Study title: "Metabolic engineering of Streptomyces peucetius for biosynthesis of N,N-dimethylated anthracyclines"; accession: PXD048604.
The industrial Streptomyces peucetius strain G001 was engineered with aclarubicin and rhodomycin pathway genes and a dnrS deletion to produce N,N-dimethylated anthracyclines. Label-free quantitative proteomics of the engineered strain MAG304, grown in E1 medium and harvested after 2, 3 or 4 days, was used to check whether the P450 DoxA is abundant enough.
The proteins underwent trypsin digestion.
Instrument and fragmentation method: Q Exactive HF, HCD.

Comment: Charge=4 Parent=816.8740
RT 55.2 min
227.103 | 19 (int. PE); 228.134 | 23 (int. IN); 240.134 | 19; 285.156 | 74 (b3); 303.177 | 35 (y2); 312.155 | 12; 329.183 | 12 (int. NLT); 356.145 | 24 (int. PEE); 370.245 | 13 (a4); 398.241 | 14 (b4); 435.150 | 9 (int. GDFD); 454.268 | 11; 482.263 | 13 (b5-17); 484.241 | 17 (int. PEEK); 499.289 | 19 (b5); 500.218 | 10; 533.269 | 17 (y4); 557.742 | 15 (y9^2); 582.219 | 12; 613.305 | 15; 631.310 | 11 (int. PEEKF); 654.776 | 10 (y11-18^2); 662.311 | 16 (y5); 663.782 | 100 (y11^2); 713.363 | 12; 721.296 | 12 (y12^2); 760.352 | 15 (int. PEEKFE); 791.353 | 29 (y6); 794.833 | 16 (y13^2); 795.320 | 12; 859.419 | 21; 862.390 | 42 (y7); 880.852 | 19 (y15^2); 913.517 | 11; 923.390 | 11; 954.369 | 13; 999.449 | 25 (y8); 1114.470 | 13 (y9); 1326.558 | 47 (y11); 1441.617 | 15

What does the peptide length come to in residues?
Peptide length = 28 residues.

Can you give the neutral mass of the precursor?
3263.467 Da; that is (m/z − 1.00728) times 4.

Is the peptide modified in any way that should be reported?
None.

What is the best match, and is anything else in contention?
{"GINLTPEEKFEVFGDFDPDDHAEETEQR": 0.99}